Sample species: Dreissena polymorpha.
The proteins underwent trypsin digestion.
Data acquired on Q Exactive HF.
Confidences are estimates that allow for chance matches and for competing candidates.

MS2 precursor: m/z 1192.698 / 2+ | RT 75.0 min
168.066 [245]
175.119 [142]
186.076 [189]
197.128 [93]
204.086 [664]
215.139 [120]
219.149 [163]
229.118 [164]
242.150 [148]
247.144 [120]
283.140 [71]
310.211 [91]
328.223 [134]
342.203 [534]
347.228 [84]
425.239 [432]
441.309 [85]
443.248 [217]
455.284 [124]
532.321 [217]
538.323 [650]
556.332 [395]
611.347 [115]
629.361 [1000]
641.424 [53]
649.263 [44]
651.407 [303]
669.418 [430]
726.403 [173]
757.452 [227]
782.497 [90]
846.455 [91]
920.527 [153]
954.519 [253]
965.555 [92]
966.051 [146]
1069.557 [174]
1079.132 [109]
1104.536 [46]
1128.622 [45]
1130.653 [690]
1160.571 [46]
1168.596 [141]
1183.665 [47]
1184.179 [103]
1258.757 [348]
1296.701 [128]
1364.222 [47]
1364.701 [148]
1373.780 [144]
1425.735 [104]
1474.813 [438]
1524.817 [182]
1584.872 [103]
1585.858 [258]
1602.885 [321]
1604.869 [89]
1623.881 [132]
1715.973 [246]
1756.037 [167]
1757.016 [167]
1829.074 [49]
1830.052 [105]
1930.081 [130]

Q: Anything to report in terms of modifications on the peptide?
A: No.

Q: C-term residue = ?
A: Lysine, K.

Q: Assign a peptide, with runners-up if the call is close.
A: IDLITLIQTDKPIYKPGQTVK
Probability correct: 99%

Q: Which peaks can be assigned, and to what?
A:
197.128,int IT-H2O
215.139,int IT
229.118,b2
242.150,int IQ
283.140,int PGQ
310.211,int LIT-H2O
328.223,int LIT
342.203,b3
347.228,y3
441.309,int LITL
443.248,int DLIT
455.284,b4
538.323,b5-H2O
556.332,b5
611.347,y6-H2O
629.361,y6
641.424,a6
651.407,b6-H2O
669.418,b6
757.452,y7
782.497,b7
920.527,y8
965.555,y17(2+)
966.051,y17(2+) iso1
1130.653,y10
1184.179,precursor-NH3(2+)
1258.757,y11
1373.780,y12
1474.813,y13
1584.872,y14-H2O
1585.858,y14-NH3
1602.885,y14
1715.973,y15
1756.037,b15
1829.074,y16
1930.081,y17

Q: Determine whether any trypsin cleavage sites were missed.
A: No missed cleavages.

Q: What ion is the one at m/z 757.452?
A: The peak at m/z 757.452 is y7: the last 7 residues (KPGQTVK), charge 1+.

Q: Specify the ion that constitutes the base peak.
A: The peak at m/z 629.361 is y6: the last 6 residues (PGQTVK), charge 1+.